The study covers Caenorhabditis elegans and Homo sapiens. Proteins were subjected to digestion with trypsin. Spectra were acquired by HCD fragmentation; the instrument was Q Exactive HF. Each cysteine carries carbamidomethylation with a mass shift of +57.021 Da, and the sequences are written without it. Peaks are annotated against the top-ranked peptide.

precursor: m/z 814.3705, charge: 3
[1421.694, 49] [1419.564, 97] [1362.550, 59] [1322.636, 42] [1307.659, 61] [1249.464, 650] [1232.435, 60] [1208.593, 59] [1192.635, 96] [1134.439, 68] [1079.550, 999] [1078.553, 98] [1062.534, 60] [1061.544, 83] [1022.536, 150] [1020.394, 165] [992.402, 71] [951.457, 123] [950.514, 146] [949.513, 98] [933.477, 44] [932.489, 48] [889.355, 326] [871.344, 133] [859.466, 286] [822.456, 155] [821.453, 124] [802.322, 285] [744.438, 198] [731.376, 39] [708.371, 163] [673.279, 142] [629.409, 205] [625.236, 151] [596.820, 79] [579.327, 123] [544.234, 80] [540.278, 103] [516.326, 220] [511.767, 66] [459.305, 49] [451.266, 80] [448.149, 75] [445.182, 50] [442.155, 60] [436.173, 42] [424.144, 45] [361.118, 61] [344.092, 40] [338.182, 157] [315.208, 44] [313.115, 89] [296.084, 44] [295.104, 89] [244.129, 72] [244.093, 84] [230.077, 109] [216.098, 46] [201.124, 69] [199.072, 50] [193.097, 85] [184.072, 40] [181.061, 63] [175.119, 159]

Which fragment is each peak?
y10+ at 1079.55, b10+ at 1249.46, b7+ at 889.36, y8+ at 859.47, b6+ at 802.32, y5+ at 516.33, y6+ at 629.41, y7+ at 744.44, b8+ at 1020.39, b10++ at 625.24, y9+ at 1022.54, b5+ at 673.28, b7-H2O+ at 871.34, internal-ND at 230.08, y10++ at 540.28, b12+ at 1419.56, y11+ at 1192.64, y10-H2O+ at 1061.54, b4+ at 544.23, y11++ at 596.82, internal-SMND at 448.15, a8+ at 992.40, b9+ at 1134.44, y9++ at 511.77, internal-MND at 361.12, y12+ at 1307.66, b10-NH3+ at 1232.44, b11+ at 1362.55, b7++ at 445.18, y13+ at 1421.69, y4+ at 459.31, y6++ at 315.21, b7-H2O++ at 436.17

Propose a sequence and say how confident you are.
1. REEEEESMNDIGYDDLGGVRK (firm, 99%)